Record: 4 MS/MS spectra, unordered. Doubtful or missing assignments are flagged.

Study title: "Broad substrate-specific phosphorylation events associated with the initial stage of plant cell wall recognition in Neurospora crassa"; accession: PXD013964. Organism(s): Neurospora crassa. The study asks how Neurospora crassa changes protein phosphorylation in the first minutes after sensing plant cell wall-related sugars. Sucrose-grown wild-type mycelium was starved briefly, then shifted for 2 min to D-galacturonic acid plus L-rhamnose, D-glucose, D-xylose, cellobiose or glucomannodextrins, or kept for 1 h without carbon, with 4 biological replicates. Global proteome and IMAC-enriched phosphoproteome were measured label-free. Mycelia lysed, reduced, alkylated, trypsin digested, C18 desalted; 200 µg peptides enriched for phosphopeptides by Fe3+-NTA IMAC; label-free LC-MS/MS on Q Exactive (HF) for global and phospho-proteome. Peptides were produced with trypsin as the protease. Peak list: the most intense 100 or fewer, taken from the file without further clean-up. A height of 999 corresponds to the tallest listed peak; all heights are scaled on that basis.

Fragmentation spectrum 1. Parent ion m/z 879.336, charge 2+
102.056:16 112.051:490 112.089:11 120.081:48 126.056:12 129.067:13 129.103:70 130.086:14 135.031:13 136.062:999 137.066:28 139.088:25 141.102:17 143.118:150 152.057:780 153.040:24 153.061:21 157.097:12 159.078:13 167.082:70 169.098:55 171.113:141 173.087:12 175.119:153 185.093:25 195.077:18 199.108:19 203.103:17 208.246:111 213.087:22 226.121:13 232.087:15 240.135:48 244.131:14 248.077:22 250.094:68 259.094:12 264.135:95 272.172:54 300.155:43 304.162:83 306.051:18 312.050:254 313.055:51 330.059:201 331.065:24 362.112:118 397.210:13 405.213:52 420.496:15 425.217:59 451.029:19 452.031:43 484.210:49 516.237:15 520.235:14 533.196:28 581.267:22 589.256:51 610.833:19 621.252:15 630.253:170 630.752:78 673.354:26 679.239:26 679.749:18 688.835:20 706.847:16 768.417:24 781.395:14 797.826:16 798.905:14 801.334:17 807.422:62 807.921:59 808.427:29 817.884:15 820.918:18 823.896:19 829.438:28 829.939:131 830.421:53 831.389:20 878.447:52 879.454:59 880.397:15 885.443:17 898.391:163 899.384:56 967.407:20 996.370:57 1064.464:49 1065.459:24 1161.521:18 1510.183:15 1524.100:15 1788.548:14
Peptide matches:
1) AVETPPS[Phospho]PPDS[Phospho]DTER [0.95]
Modifications: phosphorylation on S7 and phosphorylation on S11; Bonds covered: 8 of 14; Protein's organism: Neurospora crassa; Measured neutral mass: 1756.657 Da
Marked peaks:
* 102.06 = E immonium
* 143.12 = a2
* 171.11 = b2
* 175.12 = y1
* 300.16 = b3
* 304.16 = y2
* 405.21 = y3
* 520.24 = y4
* 533.20 = y9-H3PO4 2+
* 589.26 = y5-H3PO4
* 630.25 = y11-H3PO4 2+
* 630.75 = y11-H3PO4 2+ iso1
* 679.24 = y11 2+
* 801.33 = y7-H3PO4
* 898.39 = y8-H3PO4
* 996.37 = y8

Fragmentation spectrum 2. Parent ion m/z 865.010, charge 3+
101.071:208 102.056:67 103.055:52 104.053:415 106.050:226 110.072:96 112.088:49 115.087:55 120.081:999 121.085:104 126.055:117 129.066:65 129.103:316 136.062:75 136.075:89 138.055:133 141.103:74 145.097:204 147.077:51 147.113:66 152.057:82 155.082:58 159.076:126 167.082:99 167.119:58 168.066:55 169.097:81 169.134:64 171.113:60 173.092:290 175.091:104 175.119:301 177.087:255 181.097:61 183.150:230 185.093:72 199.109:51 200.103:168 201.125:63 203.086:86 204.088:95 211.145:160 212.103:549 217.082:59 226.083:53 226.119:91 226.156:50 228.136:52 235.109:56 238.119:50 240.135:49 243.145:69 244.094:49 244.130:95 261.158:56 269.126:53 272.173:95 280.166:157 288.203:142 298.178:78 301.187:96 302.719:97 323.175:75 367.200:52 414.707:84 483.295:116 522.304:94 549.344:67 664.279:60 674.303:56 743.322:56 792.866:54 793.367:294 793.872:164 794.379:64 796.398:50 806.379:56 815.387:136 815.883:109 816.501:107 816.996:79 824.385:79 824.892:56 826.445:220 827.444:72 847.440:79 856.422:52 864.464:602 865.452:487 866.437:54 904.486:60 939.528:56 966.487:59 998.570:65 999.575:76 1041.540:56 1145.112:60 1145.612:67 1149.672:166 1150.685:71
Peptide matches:
1) READAMS[Phospho]IADTDMMTEAEEDGPK [0.75]
2) READAMSIADT[Phospho]DMMTEAEEDGPK [0.15]
The peaks do not settle the modification site.
Protein's organism: Neurospora crassa; Measured neutral mass: 2592.008 Da
Marked peaks (best match):
* 102.06 = E immonium
* 104.05 = M immonium
* 112.09 = R-NH3 immonium
* 129.10 = y1-H2O
* 147.11 = y1
* 200.10 = y4-NH3 2+
* 226.16 = y2-H2O
* 269.13 = b2-NH3
* 301.19 = y3
* 674.30 = b6
* 743.32 = b7-H3PO4

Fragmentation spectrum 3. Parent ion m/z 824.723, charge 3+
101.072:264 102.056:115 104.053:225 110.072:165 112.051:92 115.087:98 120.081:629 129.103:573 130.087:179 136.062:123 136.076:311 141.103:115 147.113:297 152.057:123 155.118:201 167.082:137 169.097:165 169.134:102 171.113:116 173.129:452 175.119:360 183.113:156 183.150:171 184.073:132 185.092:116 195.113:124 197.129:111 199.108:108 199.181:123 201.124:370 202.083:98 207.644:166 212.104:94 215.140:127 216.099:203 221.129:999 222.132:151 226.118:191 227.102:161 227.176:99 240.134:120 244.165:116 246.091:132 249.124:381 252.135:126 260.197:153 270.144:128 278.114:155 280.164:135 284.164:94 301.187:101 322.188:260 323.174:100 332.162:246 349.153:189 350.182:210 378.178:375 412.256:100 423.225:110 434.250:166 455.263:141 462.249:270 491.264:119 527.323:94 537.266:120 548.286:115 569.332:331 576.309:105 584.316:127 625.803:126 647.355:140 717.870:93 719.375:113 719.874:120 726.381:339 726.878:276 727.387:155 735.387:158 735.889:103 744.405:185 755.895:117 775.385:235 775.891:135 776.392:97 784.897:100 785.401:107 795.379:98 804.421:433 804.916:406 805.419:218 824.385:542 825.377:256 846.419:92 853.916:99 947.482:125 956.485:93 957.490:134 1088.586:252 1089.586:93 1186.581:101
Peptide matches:
1) QYGS[Phospho]PLSSSSLSQLTADTPPLDK [0.45]
2) other [0.55]
Measured neutral mass: 2471.147 Da
Marked peaks:
* 101.07 = a1
* 129.10 = y1-H2O
* 130.09 = y1-NH3
* 136.08 = Y immonium
* 147.11 = y1
* 349.15 = b3
* 569.33 = y5
* 785.40 = y7
* 957.49 = y9

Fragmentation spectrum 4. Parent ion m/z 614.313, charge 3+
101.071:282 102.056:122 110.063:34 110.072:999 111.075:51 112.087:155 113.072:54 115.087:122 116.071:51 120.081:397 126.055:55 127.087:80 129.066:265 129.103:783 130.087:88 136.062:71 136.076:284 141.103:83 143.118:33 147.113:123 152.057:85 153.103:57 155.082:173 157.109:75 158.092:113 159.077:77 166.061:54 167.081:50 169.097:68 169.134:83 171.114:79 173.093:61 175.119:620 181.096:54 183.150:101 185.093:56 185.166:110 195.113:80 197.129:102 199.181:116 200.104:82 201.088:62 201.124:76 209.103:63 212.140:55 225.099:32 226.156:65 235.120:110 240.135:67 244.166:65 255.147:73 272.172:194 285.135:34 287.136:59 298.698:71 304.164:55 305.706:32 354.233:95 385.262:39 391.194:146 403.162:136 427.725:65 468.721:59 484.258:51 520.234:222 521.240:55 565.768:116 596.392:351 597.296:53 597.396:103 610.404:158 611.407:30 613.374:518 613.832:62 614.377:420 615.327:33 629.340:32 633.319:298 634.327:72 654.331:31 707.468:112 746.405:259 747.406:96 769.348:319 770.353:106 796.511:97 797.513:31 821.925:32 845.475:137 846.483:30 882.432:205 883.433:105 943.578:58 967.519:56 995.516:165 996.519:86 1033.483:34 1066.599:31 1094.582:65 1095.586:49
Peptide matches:
1) GAASSNTGDHFSIPVKPR [0.99]
Modifications: none; Bonds covered: 8 of 17; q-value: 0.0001; Protein's organism: Neurospora crassa; Measured neutral mass: 1839.917 Da
Marked peaks:
* 101.07 = a2
* 110.07 = H immonium
* 111.08 = H immonium iso1
* 112.09 = R-NH3 immonium
* 120.08 = F immonium
* 129.07 = b2
* 157.11 = y1-H2O
* 158.09 = y1-NH3
* 175.12 = y1
* 200.10 = b3
* 255.15 = y2-NH3
* 272.17 = y2
* 287.14 = b4
* 298.70 = y5 2+
* 596.39 = y5
* 597.40 = y5 iso1
* 796.51 = y7
* 797.51 = y7 iso1
* 943.58 = y8